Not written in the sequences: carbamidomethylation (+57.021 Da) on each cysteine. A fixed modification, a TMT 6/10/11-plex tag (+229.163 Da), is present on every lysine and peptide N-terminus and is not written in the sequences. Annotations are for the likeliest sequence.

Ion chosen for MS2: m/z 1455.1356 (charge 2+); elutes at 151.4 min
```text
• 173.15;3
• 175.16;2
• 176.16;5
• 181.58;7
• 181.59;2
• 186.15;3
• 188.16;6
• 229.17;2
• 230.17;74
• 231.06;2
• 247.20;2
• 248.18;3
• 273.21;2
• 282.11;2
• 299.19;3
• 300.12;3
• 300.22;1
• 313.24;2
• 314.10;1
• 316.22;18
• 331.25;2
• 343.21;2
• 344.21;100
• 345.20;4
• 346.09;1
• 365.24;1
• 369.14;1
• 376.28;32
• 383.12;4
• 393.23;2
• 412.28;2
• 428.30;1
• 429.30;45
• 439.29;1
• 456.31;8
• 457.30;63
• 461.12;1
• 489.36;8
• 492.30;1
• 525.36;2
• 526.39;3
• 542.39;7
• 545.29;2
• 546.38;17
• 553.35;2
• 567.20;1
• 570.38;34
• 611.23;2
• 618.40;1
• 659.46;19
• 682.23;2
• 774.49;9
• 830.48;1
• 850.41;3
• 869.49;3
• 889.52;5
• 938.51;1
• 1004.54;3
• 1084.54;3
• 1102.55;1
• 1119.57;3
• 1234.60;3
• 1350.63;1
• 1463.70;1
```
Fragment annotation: 376.28 is y1; 489.36 is y2; 546.38 is y3; 659.46 is y4; 774.49 is y5; 889.52 is y6; 1004.54 is y7; 1119.57 is y8; 1234.60 is y9; 344.21 is b1; 457.30 is b2; 570.38 is b3; 869.49 is b6; 1102.55 is y8-NH3; 439.29 is b2-H2O; 553.35 is b3-NH3; 938.51 is b7-H3PO4; 316.22 is a1; 429.30 is a2; 542.39 is a3; 231.06 is internal DD; 282.11 is internal PSD-H2O; 300.12 is internal PSD; 346.09 is internal DDD; 461.12 is internal DDDD; 230.17 is cleaved tag
Putative peptide: NILPSDS[Phospho]S[Phospho]EDLDDDDDDLGLK (0.90); alternatively NILPS[Phospho]DSS[Phospho]EDLDDDDDDLGLK (0.05)
Same sequence; the site is what is uncertain.
Chemical formula: C109[13C]8H189N25[15N]2O54P2
Calculated mass: 2908.2558 Da
Precursor mass error: +0.3 ppm
Intensity explained: 83%
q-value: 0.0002
Taxon: Plasmodium falciparum
Precursor neutral mass: 2908.257 Da
Order taken from the database: P4-D6, S7-D12

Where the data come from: The sample was taken from Plasmodium falciparum 3D7. Recorded for this sample: strain: 3D7 DiCre PP7-HA:loxP; material: schizonts (saponin-lysed parasite pellet); medium: RPMI 1640 with Albumax II in human erythrocytes; extract: SMOAC phosphopeptide enrichment, basic reversed-phase fractionation; tmt channels: vehicle (DMSO) vs rapamycin-induced PP7 disruption, 5 each; fraction: fraction 4. The protein sample was treated with trypsin for digestion. Instrument and fragmentation method: Orbitrap Eclipse, HCD.